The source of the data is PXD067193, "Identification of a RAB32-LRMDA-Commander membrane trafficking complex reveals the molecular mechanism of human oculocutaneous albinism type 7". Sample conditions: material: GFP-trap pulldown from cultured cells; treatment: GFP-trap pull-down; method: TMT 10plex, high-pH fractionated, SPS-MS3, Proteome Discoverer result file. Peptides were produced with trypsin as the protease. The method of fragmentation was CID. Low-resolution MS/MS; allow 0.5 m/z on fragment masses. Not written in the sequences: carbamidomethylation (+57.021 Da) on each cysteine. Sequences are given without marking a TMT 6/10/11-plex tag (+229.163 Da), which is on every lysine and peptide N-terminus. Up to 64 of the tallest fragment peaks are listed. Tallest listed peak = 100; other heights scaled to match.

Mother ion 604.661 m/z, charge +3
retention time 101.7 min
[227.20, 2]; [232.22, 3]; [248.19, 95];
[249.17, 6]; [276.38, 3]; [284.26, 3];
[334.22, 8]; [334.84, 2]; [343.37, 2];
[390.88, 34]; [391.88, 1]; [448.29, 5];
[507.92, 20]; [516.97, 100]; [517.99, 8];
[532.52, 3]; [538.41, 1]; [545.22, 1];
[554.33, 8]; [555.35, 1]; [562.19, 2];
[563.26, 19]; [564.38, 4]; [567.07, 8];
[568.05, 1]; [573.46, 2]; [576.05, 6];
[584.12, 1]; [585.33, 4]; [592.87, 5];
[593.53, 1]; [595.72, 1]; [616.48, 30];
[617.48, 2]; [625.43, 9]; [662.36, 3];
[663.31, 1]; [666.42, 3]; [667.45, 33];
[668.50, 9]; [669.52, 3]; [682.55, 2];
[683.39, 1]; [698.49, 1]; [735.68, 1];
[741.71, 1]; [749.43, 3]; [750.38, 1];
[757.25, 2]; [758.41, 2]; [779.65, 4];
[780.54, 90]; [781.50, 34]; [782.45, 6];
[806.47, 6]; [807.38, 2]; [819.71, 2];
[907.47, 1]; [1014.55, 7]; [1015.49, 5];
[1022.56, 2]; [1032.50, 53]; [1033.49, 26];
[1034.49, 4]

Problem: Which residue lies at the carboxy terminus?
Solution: Arginine, symbol R.

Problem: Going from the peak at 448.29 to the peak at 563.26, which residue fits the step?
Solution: A gap of 114.97 fits aspartate (D), residue mass 115.03.

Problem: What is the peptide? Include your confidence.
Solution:
1. IPNLLPEGSVDGDTR (99%)

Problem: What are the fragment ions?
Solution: 448.29 = y4, 563.26 = y5 +D, 662.36 = y6 +V, 749.43 = y7 +S, 806.47 = y8 +G, 1032.50 = y10 +PE, 516.97 = y10 2+, 554.33 = b3 +IPN, 667.45 = b4 +L, 334.22 = b4 2+, 780.54 = b5 +L, 390.88 = b5 2+, 532.52 = b8 2+ +PEG, 576.05 = b9 2+ +S, 625.43 = b10 2+ +V, 507.92 = y10-H2O 2+, 616.48 = b10-H2O 2+, 555.35 = b3 isotope, 663.31 = y6 isotope, 668.50 = b4 isotope, 750.38 = y7 isotope, 781.50 = b5 isotope, 807.38 = y8 isotope, 1033.49 = y10 isotope

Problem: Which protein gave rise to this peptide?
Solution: Plasminogen activator inhibitor 2 (SERPINB2, P05120), residues 181 to 195.